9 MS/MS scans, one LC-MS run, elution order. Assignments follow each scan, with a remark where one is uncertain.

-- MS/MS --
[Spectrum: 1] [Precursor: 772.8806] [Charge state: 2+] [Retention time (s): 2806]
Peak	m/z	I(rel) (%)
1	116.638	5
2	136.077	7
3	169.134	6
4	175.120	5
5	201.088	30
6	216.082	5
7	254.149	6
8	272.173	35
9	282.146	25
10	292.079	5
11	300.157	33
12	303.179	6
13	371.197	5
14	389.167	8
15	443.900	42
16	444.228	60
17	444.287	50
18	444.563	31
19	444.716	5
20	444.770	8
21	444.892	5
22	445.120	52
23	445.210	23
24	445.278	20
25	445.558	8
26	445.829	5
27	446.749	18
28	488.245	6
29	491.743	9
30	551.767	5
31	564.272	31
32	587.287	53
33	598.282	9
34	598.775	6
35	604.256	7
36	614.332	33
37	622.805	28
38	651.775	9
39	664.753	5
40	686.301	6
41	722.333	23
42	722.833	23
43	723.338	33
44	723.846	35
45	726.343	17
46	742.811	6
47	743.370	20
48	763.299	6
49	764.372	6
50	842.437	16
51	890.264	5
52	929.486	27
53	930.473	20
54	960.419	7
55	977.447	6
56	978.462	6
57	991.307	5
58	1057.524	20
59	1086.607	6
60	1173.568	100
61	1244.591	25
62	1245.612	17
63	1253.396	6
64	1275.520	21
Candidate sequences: {"SSVDVQSVEPVDQR": "90%"}
Modified residues: none
Error: -0.8 ppm
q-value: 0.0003
Stretches of unproven order: S1-D4, P10-D12
Peak assignments: y5+ at 614.33, y8+ at 929.49, y9+ at 1057.52, y6+ at 743.37, y6-NH3+ at 726.34, y7+ at 842.44, b6-H2O+ at 598.28, b4+ at 389.17, y2+ at 303.18, prec-NH3++ at 764.37, b7-NH3+ at 686.30, y1+ at 175.12

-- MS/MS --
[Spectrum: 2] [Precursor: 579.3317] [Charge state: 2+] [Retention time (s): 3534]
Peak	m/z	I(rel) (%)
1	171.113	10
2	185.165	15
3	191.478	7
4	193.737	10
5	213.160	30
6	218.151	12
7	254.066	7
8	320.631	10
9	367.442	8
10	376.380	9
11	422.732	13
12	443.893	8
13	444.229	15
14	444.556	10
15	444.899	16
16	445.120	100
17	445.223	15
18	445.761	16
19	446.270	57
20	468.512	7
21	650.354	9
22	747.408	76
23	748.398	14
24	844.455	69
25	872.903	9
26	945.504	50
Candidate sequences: {"LVTPPAVFDAK": "99%"}
Modified residues: none
Error: -0.3 ppm
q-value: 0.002
Stretches of unproven order: L1-V2, A6-D9, A10-K11
Peak assignments: y7+ at 747.41, y8+ at 844.46, y9+ at 945.50, b2+ at 213.16, a2+ at 185.17, y8++ at 422.73, y2+ at 218.15, internal-AV at 171.11, y6+ at 650.35

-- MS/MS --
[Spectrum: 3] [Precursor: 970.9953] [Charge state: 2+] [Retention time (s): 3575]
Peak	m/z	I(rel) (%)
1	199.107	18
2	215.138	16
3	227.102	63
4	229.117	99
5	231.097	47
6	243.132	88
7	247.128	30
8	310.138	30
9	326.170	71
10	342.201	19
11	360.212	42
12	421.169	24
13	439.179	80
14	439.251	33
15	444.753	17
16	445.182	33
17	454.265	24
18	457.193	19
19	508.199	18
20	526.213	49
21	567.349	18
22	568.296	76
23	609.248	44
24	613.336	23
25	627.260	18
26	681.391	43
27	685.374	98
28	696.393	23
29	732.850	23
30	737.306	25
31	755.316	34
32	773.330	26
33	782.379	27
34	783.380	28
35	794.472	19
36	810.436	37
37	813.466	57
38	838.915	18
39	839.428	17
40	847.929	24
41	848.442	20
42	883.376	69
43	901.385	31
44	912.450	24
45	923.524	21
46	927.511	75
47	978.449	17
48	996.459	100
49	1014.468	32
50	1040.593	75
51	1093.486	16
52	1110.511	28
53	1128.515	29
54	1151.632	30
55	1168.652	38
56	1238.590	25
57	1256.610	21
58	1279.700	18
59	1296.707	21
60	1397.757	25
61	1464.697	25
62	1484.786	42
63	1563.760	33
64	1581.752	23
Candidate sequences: {"EPTESTQQLNKPEVLEV": "99%"}
Modified residues: none
Error: +1.1 ppm
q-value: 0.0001
Stretches of unproven order: E1-P2, T3-E4, P12-V14
Peak assignments: b9-H2O+ at 996.46, y2-H2O+ at 229.12, y6+ at 685.37, internal-LE at 243.13, b4-H2O+ at 439.18, internal-PEVLE at 568.30, y9+ at 1040.59, y8+ at 927.51, internal-PEV at 326.17, b8-H2O+ at 883.38, b2+ at 227.10, y7+ at 813.47, b5-H2O+ at 526.21, internal-TE at 231.10, y3+ at 360.21, y13+ at 1484.79, y10+ at 1168.65, b7-H2O+ at 755.32, b14-H2O+ at 1563.76, internal-PEVL at 439.25, b9+ at 1014.47, b8+ at 901.39, b3-H2O+ at 310.14, y2+ at 247.13, y10-NH3+ at 1151.63, b10+ at 1128.52, b10-H2O+ at 1110.51, b14-H2O++ at 782.38, b7+ at 773.33, y12+ at 1397.76, b11-H2O+ at 1238.59, b13-H2O+ at 1464.70, internal-KPEV at 454.27, b16++ at 912.45, b15++ at 847.93, b13-H2O++ at 732.85, b11+ at 1256.61, y11+ at 1296.71, y3-H2O+ at 342.20, b4+ at 457.19, a2+ at 199.11, b6-H2O+ at 627.26, internal-LE-CO at 215.14

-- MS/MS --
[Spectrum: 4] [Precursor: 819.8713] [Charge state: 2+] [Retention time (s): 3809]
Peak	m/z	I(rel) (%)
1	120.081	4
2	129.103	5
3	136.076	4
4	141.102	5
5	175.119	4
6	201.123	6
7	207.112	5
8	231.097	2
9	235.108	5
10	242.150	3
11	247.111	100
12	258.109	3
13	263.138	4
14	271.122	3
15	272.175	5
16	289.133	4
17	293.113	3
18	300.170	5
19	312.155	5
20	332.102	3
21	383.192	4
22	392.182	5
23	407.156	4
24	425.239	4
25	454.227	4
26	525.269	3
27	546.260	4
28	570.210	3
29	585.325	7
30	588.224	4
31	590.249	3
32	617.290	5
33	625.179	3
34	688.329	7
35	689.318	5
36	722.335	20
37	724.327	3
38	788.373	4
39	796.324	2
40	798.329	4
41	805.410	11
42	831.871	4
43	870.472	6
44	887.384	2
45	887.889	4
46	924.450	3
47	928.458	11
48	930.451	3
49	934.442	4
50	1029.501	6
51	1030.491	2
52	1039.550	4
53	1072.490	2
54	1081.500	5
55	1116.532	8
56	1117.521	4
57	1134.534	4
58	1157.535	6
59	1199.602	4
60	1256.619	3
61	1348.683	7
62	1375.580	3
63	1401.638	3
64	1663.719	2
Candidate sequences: {"VYELSNVQEDSQPM": "70%"}
Peak assignments: y2+ at 247.11, b7+ at 805.41, b6-H2O+ at 688.33, b3+ at 392.18, b6-NH3+ at 689.32, b2+ at 263.14, imm(Y) at 136.08, b7-NH3+ at 788.37, b12-NH3+ at 1375.58

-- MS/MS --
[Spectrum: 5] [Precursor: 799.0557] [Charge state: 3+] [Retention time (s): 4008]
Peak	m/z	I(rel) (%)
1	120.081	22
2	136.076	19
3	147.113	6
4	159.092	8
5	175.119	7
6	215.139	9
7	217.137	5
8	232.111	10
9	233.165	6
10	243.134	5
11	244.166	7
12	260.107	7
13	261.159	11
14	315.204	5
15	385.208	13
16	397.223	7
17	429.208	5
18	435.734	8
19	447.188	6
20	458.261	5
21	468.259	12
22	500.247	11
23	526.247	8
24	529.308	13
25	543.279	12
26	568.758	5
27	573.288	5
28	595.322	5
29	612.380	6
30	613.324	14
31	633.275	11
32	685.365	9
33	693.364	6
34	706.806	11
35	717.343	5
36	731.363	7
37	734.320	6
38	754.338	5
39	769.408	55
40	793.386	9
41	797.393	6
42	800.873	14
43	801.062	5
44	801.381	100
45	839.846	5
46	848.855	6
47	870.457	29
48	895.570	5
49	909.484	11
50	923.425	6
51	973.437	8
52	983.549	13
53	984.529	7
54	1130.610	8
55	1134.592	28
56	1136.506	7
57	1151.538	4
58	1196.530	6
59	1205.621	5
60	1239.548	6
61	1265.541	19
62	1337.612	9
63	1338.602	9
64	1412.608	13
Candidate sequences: {"GSYGPRPEEYEFLTPVEEAPK": "99%"}
Modified residues: none
Error: +3.1 ppm
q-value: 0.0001
Stretches of unproven order: G1-E9, P15-V16
Peak assignments: y7+ at 769.41, y8+ at 870.46, imm(F) at 120.08, imm(Y) at 136.08, b11+ at 1265.54, b12+ at 1412.61, y9+ at 983.55, y7++ at 385.21, b11++ at 633.28, b12++ at 706.81, prec-NH3+++ at 793.39, b9+ at 973.44, y10+ at 1130.61, internal-PVEEA at 526.25, y8++ at 435.73, b10+ at 1136.51, y2+ at 244.17, y1+ at 147.11, b13-H2O++ at 754.34, b10++ at 568.76, y5+ at 573.29, y3+ at 315.20

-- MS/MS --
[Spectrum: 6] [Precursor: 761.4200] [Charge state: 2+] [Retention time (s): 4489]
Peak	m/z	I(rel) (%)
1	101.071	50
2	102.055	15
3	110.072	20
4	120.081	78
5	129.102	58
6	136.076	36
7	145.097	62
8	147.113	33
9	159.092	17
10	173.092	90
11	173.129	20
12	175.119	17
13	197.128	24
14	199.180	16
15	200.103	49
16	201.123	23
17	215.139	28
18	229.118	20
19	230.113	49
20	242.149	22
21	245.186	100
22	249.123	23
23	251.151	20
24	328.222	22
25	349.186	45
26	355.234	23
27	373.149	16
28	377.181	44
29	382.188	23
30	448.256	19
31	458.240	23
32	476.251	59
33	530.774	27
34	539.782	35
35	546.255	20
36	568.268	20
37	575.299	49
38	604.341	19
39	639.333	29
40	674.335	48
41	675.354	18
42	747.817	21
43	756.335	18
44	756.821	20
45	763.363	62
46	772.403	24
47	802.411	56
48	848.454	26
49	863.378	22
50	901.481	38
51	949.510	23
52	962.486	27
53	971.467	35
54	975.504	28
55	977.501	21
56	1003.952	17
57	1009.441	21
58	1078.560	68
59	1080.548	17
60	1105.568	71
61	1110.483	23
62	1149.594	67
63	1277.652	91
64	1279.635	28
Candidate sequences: {"TAGFVKPFTEAQLL": "99%"}
Modified residues: none
Error: +1.0 ppm
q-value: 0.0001
Stretches of unproven order: T1-A2, P7-T9
Peak assignments: y2+ at 245.19, b12+ at 1277.65, b2+ at 173.09, imm(F) at 120.08, b10+ at 1078.56, b11+ at 1149.59, a2+ at 145.10, b5+ at 476.25, imm(Q) at 101.07, b3+ at 230.11, internal-AQ at 200.10, b11++ at 575.30, a4+ at 349.19, b4+ at 377.18, b10++ at 539.78, b12++ at 639.33, b10-H2O++ at 530.77, y3-H2O+ at 355.23, b9+ at 949.51, internal-FT at 249.12, b5-H2O+ at 458.24, internal-QL at 242.15, internal-PFTEA at 546.26, a5+ at 448.26, b6+ at 604.34, imm(E) at 102.06

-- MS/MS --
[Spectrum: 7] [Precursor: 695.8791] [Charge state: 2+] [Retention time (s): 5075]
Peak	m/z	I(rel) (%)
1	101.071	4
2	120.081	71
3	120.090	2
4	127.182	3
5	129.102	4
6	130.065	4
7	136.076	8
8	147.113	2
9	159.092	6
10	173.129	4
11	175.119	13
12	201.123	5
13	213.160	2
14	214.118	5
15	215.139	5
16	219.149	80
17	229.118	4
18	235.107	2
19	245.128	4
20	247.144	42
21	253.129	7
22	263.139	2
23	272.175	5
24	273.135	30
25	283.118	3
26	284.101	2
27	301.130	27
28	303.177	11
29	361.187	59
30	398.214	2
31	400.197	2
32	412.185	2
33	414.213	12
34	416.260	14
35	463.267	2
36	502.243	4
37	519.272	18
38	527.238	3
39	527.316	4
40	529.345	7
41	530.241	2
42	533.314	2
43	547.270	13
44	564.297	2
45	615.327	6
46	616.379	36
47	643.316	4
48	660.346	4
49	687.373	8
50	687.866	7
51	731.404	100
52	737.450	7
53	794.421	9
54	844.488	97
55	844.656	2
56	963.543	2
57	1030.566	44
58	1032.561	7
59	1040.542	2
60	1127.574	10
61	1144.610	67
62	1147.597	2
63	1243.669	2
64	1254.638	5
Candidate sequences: {"FVNWIDSIIQR": "99%"}
Modified residues: none
Error: +2.3 ppm
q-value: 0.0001
Stretches of unproven order: none
Peak assignments: y6+ at 731.40, y7+ at 844.49, a2+ at 219.15, imm(F) at 120.08, y9+ at 1144.61, b3+ at 361.19, y8+ at 1030.57, b2+ at 247.14, y5+ at 616.38, internal-NW-CO at 273.14, internal-NW at 301.13, a4+ at 519.27, y3+ at 416.26, y1+ at 175.12, b4+ at 547.27, internal-NWI at 414.21, y2+ at 303.18, y9-NH3+ at 1127.57, y4+ at 529.35, imm(W) at 159.09, internal-SI at 201.12, internal-VN at 214.12, imm(Q) at 101.07, internal-SI-CO at 173.13, internal-ID at 229.12, b5+ at 660.35, b4-NH3+ at 530.24, y10+ at 1243.67, internal-VNW at 400.20, y9-NH3++ at 564.30

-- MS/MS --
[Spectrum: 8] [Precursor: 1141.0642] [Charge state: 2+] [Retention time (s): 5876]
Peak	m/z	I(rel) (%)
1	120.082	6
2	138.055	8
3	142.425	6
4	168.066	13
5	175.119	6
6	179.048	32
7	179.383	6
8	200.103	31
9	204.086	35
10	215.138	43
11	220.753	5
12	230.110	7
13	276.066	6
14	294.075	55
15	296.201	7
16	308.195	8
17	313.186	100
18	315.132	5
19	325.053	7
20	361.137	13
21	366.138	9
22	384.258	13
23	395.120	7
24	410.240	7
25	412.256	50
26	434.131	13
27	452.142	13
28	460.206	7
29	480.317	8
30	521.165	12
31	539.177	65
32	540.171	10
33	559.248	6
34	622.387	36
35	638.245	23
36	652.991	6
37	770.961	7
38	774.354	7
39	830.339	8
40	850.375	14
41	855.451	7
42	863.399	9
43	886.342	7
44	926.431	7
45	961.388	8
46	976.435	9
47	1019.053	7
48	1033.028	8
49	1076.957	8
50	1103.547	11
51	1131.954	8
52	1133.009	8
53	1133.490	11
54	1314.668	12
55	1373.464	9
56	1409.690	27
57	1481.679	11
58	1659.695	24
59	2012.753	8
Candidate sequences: {"AQLVPLPPSTYVEFTVSGTDC[Carbamidomethyl]": "99%"}
Modified residues: carbamidomethylation on C21
Error: +6.8 ppm
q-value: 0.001
Stretches of unproven order: A1-Q2, P5-L6, P7-T15
Peak assignments: b3+ at 313.19, y5+ at 539.18, y2+ at 294.08, b4+ at 412.26, b6+ at 622.39, y1+ at 179.05, b2+ at 200.10, y15+ at 1659.70, y6+ at 638.25, y4+ at 452.14, a4+ at 384.26, y4-H2O+ at 434.13, internal-SGTD at 361.14, y5-H2O+ at 521.17, internal-PLP at 308.20, y3+ at 395.12, imm(F) at 120.08, y2-H2O+ at 276.07

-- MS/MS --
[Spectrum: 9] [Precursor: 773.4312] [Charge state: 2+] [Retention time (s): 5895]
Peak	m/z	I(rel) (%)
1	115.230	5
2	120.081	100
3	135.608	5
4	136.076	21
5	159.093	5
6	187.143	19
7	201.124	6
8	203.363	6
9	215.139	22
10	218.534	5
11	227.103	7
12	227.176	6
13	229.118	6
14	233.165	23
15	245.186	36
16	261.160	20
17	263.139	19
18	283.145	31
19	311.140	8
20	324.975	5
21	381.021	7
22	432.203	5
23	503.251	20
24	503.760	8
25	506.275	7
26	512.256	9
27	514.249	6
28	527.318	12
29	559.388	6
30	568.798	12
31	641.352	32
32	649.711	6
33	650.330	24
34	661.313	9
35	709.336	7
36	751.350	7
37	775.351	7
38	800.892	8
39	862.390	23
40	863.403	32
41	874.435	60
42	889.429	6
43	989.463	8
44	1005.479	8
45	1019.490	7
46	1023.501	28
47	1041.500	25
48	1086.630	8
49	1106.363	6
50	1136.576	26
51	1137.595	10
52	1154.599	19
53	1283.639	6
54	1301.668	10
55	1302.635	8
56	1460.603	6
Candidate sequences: {"TLAQLNPESSLFII": "80%"}
Peak assignments: imm(F) at 120.08, y2+ at 245.19, b6+ at 641.35, b10-H2O+ at 1023.50, b11-H2O+ at 1136.58, b2+ at 215.14, a2+ at 187.14, b11+ at 1154.60, b5+ at 527.32, b12+ at 1301.67, internal-PESSLF at 661.31, internal-PESSL at 514.25, y2-H2O+ at 227.18

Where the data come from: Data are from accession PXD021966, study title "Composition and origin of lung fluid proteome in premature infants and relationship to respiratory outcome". Organism(s): Homo sapiens. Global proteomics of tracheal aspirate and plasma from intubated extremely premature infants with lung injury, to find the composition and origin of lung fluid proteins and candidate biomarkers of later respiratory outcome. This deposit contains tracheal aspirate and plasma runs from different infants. The digesting enzyme was trypsin. The peptide ions were fragmented by HCD; the mass spectrometer was Q Exactive.